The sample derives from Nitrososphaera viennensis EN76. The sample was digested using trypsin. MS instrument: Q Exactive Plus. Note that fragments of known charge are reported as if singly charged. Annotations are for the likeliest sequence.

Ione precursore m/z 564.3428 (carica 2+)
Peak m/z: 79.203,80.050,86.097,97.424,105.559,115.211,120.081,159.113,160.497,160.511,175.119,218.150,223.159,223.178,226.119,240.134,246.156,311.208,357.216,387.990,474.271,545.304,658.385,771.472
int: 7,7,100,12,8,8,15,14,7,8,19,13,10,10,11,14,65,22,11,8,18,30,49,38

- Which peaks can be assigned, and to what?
  y1 at 175.119, y2 at 246.156, y4 at 474.271, y5 at 545.304, y6 at 658.385, y7 at 771.472, b4 at 357.216, b3-H2O at 240.134, Imm-L/I at 86.097

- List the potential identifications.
  LGSVLLALDAR
Certainty: very high

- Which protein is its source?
  GCN5-related N-acetyltransferase (NVIE_004800, A0A060HM74), residues 49 to 59.

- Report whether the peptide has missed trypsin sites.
  Zero.

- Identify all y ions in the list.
  y1, y2, y4, y5, y6 and y7.

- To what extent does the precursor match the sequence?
  The computed m/z is 564.3428; the error is therefore 0.0 ppm.